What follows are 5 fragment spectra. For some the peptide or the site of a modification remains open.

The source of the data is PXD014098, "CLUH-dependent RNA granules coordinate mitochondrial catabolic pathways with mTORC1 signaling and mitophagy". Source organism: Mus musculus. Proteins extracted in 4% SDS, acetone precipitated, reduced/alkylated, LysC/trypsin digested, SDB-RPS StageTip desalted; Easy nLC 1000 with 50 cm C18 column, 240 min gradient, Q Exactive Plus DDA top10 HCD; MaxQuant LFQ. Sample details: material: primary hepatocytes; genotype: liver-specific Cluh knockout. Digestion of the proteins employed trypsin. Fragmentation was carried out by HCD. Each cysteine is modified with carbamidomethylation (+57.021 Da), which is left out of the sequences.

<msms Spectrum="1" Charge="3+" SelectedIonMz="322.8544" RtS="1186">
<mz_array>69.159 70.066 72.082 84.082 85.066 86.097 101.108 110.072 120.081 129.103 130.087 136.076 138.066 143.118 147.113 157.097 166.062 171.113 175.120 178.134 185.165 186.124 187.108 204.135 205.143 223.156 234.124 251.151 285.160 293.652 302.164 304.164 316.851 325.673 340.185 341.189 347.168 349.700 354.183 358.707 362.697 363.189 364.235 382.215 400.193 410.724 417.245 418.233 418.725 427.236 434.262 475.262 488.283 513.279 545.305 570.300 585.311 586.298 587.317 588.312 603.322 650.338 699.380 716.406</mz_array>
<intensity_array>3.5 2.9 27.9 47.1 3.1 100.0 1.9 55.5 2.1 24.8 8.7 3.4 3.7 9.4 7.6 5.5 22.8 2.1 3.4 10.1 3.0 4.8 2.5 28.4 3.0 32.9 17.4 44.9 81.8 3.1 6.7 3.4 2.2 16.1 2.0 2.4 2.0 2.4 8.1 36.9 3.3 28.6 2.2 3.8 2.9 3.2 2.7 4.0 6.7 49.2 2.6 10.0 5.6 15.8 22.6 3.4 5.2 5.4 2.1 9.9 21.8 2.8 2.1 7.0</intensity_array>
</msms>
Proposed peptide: LHIQRDGK [99%]
Annotation: 86.097 immonium L/I; 285.160 y7+++; 110.072 immonium H; 427.236 y7++; 84.082 immonium K-NH3; 251.151 b2; 358.707 y6++; 223.156 a2; 204.135 y2; 129.103 y1-H2O; 603.322 y5; 513.279 IQRD internal; 475.262 y4; 130.087 y1-NH3; 147.113 y1; 716.406 y6; 302.164 y5++; 418.725 y7-NH3++; 586.298 y5-NH3; 585.311 y5-H2O; 186.124 y2-H2O; 418.233 y7-H2O++; 382.215 b6++; 410.724 b7++; 293.652 y5-NH3++; 400.193 QRD internal; 187.108 y2-NH3; 349.700 y6-H2O++; 364.235 b3; 316.851 precursor-H2O+++; 699.380 y6-NH3; 101.108 immonium K

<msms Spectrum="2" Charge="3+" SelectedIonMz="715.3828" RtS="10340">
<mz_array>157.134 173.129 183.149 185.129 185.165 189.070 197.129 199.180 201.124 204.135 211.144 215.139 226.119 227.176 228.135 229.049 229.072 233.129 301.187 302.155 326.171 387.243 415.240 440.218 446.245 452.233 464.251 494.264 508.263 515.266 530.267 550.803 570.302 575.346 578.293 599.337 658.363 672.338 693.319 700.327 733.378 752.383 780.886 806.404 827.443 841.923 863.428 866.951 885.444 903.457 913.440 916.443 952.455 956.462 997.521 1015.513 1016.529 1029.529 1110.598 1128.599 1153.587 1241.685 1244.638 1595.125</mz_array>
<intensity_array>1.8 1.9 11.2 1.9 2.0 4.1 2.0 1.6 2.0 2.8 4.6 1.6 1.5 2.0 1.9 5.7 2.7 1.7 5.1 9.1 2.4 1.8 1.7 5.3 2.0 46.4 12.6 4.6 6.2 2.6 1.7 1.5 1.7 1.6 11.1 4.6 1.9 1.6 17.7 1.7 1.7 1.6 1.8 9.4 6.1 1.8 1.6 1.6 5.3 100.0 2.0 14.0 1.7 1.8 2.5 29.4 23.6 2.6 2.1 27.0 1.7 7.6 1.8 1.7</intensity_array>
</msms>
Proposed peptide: MGLIN(+0.98)KEEVLLPLDNPYGK [98%]
Annotation: 903.457 y8; 452.233 y8++; 1015.513 b9; 1128.599 b10; 1016.529 y9; 693.319 y6; 916.443 b8; 464.251 y4; 183.149 LP-CO internal; 578.293 y5; 806.404 y7; 302.155 b3; 1241.685 b11; 508.263 b9++; 440.218 PLDN internal; 885.444 y8-H2O; 211.144 LP internal; 189.070 b2; 204.135 y2; 326.171 PLD internal; 1110.598 b10-H2O; 227.176 LI internal; 658.363 b6; 387.243 a4; 415.240 b4; 700.327 PLDNPY internal; 530.267 b5; 199.180 LI-CO internal

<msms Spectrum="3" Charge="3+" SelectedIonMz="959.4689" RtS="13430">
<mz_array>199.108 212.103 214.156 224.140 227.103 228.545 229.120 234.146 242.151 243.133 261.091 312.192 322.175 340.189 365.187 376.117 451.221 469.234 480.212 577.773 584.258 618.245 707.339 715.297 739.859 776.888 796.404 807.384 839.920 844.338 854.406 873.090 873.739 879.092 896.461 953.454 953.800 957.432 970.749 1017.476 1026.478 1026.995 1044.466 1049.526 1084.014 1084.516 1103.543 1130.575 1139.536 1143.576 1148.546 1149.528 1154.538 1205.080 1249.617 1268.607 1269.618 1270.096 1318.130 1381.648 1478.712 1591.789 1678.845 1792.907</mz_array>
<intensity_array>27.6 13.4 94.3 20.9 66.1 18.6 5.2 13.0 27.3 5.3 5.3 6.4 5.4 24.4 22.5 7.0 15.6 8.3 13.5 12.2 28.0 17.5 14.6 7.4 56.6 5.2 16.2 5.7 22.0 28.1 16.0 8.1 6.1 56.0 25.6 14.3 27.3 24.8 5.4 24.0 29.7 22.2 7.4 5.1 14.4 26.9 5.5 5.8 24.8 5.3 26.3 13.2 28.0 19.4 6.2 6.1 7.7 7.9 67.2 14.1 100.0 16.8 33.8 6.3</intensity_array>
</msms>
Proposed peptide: QLPEIEDMEISLPNIHYFNIDMSK [99%]
Annotation: 1478.712 y12; 214.156 a2; 1318.130 y22++; 227.103 PE internal; 739.859 y12++; 879.092 y22+++; 1678.845 y14; 584.258 PEIED internal; 1154.538 y9; 199.108 PE-CO internal; 953.800 precursor-NH3+++; 242.151 b2; 1084.516 y18++ isotope; 1148.546 y19++; 896.461 y15++; 1139.536 y19-H2O++; 340.189 LPE internal; 1017.476 y8; 365.187 y3; 839.920 y14++; 224.140 b2-H2O; 1205.080 y20++; 1591.789 y13; 796.404 y13++; 854.406 y7; 451.221 b4-NH3; 707.339 y6; 1084.014 y18++; 953.454 precursor-H2O+++; 1381.648 y11; 480.212 y4; 212.103 PN internal; 234.146 y2; 577.773 y9++; 469.234 PEIE internal; 1269.618 y21++; 715.297 PEIEDM internal; 376.117 EDM internal; 1249.617 y10-H2O; 807.384 b7-H2O; 322.175 b3-NH3; 243.133 EI internal; 261.091 ME internal; 229.120 ID internal

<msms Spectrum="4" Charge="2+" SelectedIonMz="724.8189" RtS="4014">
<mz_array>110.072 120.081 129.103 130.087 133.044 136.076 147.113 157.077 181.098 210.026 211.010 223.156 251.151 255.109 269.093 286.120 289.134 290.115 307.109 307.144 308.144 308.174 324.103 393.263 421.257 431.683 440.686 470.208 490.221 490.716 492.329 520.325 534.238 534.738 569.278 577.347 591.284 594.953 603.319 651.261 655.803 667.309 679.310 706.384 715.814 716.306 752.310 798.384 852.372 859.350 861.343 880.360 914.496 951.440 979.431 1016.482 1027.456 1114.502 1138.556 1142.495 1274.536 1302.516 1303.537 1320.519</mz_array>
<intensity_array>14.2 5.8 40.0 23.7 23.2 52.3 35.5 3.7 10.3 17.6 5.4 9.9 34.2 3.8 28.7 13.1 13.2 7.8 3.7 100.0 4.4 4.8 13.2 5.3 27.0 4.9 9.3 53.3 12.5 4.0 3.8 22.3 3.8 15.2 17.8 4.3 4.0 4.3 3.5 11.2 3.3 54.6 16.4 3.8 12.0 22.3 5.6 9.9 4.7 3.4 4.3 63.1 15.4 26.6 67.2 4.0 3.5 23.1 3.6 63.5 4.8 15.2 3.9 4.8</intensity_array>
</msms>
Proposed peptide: none found

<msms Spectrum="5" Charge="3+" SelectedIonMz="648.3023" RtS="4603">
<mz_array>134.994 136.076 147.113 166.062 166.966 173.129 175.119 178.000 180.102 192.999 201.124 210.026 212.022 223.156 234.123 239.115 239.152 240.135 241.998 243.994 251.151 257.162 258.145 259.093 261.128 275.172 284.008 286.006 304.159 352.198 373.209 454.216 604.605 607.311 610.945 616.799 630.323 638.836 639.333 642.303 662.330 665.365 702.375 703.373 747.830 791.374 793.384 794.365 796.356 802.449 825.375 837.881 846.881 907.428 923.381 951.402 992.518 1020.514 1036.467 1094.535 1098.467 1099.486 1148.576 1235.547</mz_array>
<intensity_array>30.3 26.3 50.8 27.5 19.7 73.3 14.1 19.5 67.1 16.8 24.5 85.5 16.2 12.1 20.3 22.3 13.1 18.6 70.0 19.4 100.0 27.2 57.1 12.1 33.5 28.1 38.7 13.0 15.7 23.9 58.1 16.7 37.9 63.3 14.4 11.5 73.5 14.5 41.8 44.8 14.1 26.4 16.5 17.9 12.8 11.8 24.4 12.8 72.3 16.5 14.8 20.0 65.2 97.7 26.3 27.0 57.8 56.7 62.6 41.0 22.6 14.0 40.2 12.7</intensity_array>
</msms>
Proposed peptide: IHTPTGTHFCEVEQMR [99%]
Annotation: 251.151 b2; 796.356 y13++; 846.881 y14++; 642.303 precursor-H2O+++; 951.402 y7; 352.198 b3; 1098.467 y8; 837.881 y14-H2O++; 304.159 b6++; 662.330 y5; 175.119 y1; 747.830 y12++; 1235.547 y9; 223.156 a2; 791.374 y6